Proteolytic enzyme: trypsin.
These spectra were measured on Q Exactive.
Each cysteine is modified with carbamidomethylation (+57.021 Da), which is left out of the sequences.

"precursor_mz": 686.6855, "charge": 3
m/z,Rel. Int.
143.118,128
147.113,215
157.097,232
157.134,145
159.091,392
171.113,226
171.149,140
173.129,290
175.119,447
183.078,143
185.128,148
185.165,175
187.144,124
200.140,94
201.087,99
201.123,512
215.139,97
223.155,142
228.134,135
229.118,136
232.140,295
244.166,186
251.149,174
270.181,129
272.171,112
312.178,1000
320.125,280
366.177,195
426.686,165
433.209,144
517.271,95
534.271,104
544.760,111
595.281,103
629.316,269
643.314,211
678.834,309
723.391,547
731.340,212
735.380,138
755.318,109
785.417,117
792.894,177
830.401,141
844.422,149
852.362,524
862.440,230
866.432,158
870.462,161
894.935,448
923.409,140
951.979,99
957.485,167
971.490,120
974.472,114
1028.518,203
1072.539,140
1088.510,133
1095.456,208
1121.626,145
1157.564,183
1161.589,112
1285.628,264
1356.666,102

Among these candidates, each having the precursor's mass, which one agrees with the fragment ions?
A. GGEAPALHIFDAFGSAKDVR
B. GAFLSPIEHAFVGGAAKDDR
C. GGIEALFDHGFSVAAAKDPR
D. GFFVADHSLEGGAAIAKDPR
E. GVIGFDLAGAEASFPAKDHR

Answer: E
Matched b and y ions: 1 for A, 1 for B, 3 for C, 3 for D and 17 for E.

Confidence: 99%
Fragment assignments:
175.119  y1
312.178  y2
723.391  y6
870.462  y7
957.485  y8
1028.518  y9
1157.564  y10
1285.628  y12
643.314  y12^2
1356.666  y13
678.834  y13^2
735.380  y14^2
792.894  y15^2
866.432  y16^2
894.935  y17^2
157.097  b2
270.181  b3
320.125  int GFD
433.209  int IGFD